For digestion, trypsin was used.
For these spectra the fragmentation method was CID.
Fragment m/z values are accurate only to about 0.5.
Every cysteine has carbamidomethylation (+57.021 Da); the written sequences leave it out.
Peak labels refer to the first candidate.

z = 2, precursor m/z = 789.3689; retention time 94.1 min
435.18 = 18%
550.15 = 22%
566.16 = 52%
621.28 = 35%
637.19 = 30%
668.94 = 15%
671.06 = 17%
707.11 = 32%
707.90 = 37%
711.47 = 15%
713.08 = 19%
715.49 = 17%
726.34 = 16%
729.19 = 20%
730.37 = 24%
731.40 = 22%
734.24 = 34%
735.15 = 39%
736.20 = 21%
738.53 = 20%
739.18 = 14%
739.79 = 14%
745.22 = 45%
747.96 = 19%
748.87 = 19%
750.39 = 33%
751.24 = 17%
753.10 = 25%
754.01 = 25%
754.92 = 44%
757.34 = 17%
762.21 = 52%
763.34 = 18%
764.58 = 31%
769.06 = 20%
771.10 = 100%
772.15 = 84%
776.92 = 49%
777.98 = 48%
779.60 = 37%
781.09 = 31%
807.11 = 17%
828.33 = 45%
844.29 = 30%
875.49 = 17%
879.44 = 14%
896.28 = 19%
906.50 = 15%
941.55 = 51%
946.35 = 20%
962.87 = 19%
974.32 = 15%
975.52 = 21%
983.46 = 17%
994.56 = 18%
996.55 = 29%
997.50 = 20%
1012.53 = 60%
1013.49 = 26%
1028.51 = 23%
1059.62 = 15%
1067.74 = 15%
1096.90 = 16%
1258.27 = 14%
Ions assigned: 566.16 is y_4+, 637.19 is y_5+, 750.39 is y_6+, 729.19 is b_7+, 828.33 is b_8+, 941.55 is b_9+, 1012.53 is b_10+, 994.56 is b_10-H2O+, 751.24 is y_6+ isotope, 1013.49 is b_10+ isotope
First choice: (+42.01)-ANIDMAAVLADM(+15.99)ER, 70%; alternatively (+42.01)-ANIDM(+15.99)AAVLADMER, 20%